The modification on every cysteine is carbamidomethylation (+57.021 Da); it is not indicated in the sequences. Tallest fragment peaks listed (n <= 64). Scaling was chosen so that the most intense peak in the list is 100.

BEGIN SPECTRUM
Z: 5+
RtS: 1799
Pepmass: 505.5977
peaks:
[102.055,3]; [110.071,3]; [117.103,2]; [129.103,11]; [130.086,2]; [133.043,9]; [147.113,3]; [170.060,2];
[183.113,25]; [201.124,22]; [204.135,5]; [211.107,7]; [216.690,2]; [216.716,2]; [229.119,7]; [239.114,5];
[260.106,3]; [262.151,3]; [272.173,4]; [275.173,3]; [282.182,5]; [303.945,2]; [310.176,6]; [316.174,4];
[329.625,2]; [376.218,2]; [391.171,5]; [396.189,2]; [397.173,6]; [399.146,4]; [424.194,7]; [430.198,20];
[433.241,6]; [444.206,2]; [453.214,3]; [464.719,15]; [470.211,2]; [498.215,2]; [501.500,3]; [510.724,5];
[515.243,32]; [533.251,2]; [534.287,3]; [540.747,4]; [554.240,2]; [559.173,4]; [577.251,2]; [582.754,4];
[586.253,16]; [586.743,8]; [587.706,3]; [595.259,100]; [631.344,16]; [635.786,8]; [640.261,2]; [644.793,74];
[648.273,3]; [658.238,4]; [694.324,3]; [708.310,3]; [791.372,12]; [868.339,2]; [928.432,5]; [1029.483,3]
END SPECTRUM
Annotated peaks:
mz,ion
272.17,y2
533.25,y4
648.27,y5
453.21,y7^2
510.72,y8^2
554.24,y9^2
582.75,y10^2
640.26,y11^2
587.71,b9^2
515.24,y4-18
444.21,y7-18^2
102.06,imm. E
110.07,imm. H
133.04,imm. C(cam)
Best match: WKCDGDHDCADGSDEKDCTPR
How sure: 0.90
Chemical formula: C98H146N32O41S3; Theoretical neutral mass: 2522.9485 Da; Cleavages seen: 9 of 20; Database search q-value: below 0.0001; Neutral mass: 2522.952 Da; Order taken from the database: W1-C9, E15-K16, C18-T19, P20-R21
Probable second peptide in the scan: EVVCTHCPTGTAGK (3+), giving y1 147.11, y2 204.14, b2 229.12, y3 275.17, y4 376.22, y5 433.24, y6 534.29, y7 631.34, y8 791.37, y9 928.43, y10 1029.48

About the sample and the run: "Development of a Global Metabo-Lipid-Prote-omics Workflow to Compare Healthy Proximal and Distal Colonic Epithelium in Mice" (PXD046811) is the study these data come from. Material from Mus musculus was analysed. Conditions of this sample: genotype: wild type; health: healthy. The proteins were cleaved with trypsin. Fragmentation by HCD; spectra measured on Q Exactive HF-X.